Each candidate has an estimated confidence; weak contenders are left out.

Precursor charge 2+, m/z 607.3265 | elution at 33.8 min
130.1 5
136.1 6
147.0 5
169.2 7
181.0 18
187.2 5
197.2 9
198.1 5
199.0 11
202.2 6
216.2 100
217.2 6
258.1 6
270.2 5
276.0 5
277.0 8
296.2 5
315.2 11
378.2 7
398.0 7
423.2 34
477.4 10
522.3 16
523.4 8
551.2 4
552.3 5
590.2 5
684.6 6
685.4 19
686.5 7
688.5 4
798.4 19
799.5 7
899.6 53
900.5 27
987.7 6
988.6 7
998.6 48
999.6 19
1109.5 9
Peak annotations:
y1 +K 147.0
y3 +FE 423.2
y4 +V 522.3
y5 +Y 685.4
y6 +L 798.4
y7 +T 899.6
y8 +V 998.6
b2 +SQ 216.2
b3 +V 315.2
y1-NH3 130.1
y9-NH3 1109.5
b2-NH3 199.0
Imm-Y 136.1
y5 isotope 686.5
y6 isotope 799.5
y7 isotope 900.5
y8 isotope 999.6
Shortlist:
1) SQVTLYVFEK: 99%
Mods: none; Monoisotopic mass: 1212.6390 Da; Precursor error: -0.5 ppm; Intensity explained: 72%; Backbone bonds with an ion: 7 of 9; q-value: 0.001; Protein: Myelin protein P0 (Mpz, P27573); Measured neutral mass: 1212.638 Da; Residues the ladder does not order: S1-Q2, F8-E9

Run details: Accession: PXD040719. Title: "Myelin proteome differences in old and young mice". Sample source (organism): Mus musculus. Proteolysis was carried out with trypsin. Instrument = Orbitrap Fusion Lumos; fragmentation = HCD. Fragment tolerance: 0.5 m/z.